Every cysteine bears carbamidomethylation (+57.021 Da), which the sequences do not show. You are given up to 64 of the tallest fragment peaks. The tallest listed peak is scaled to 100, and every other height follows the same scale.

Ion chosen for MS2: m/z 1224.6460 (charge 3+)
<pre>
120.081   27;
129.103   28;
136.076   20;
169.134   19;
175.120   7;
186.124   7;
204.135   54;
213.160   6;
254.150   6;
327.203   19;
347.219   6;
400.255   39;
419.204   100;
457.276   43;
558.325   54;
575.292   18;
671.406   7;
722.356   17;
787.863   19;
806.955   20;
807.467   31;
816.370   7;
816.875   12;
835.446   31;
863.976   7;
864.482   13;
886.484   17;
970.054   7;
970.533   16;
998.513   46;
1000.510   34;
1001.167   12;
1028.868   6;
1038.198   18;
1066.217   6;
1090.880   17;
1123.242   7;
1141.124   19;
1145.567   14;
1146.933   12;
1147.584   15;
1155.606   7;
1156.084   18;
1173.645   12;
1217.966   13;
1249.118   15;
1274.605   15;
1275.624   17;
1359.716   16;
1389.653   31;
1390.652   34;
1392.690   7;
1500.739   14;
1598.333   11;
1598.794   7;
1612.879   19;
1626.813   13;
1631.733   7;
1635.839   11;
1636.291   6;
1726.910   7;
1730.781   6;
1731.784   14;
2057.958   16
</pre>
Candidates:
1) WQFQLFRPM[Oxidation]SSGPLPQAQNTLAIAEVARTRGGK [0.25]
2) IKLFSSSQHLIQQFEESILEM[Oxidation]LKTTPWHQR isolated at M+1 [0.10]
3) IKLFSSSQHLIQQFEESILEM[Oxidation]LKTTPWHQ[Deamidated]R [0.10]
Peaks accounted for for the first candidate:
120.081	F immonium
129.103	y1-H2O
186.124	y2-H2O
204.135	y2
671.406	y13 2+
1249.118	b22-H2O 2+

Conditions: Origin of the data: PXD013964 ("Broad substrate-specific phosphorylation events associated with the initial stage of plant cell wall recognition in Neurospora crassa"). Origin (species): Neurospora crassa. Experimental condition: strain: FGSC 2489; genotype: wild type; medium: Vogel's salts, pre-grown on 2% sucrose; treatment: cellobiose; dose: 0.5%; time: 2 minute. Peptides were generated by digestion with trypsin. For these measurements the instrument was Q Exactive.